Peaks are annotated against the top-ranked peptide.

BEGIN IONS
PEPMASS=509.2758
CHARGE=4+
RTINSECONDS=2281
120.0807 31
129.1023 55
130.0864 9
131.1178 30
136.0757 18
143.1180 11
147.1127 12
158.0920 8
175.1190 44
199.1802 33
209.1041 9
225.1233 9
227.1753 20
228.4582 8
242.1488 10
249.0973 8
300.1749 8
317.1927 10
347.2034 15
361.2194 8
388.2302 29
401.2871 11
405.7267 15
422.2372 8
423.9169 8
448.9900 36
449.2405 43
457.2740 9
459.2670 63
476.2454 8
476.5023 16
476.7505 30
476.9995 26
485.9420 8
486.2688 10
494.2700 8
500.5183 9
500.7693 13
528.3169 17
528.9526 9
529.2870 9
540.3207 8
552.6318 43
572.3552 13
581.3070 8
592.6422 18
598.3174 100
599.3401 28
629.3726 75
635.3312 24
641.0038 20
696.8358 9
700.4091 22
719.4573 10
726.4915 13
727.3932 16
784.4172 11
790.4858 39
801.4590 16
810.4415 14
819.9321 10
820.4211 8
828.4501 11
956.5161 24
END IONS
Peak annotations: 175.12 (y(1)); 401.29 (y(3)); 423.92 (y(10)^3); 485.94 (y(12)^3); 528.95 (y(13)^3); 828.45 (y(14)^2); 552.63 (y(14)^3); 598.32 (y(15)^3); 448.99 (y(15)^4); 641.00 (y(16)^3); 242.15 (b(2)); 158.09 (y(1)-17); 784.42 (y(13)-17^2); 819.93 (y(14)-17^2); 225.12 (b(2)-17); 449.24 (y(15)^4 M+1); 529.29 (y(13)^3 M+1)
Top candidate: LQHAEADREQLRADLLR
Estimated probability: 99%
Modifications: none
Theoretical neutral mass: 2033.0766 Da
Precursor mass error: -1.2 ppm
Intensity explained: 30%
Bonds covered: 8 of 16
Organism: Homo sapiens
Probably mixed in: KGTGIAAQTAGIAAAAR/3 at m/z 509.96, with 317.19 (y(3)); 388.23 (y(4)); 457.27 (b(5)); 459.27 (y(5)); 528.32 (b(6)); 572.36 (y(6)); 629.37 (y(7)); 700.41 (y(8)); 801.46 (y(9)); 956.52 (b(11))

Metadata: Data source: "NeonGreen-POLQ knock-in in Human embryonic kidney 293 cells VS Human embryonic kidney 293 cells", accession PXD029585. Material from Homo sapiens was analysed. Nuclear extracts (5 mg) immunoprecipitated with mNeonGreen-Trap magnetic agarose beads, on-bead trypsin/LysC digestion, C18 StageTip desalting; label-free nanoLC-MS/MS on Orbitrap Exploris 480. The sample: strain: HEK-293T; material: nuclear extract; extract: mNeonGreen-Trap immunoprecipitation. Peptides were produced with trypsin as the protease. For these measurements the instrument was Orbitrap Exploris 480 and fragmentation was done by HCD.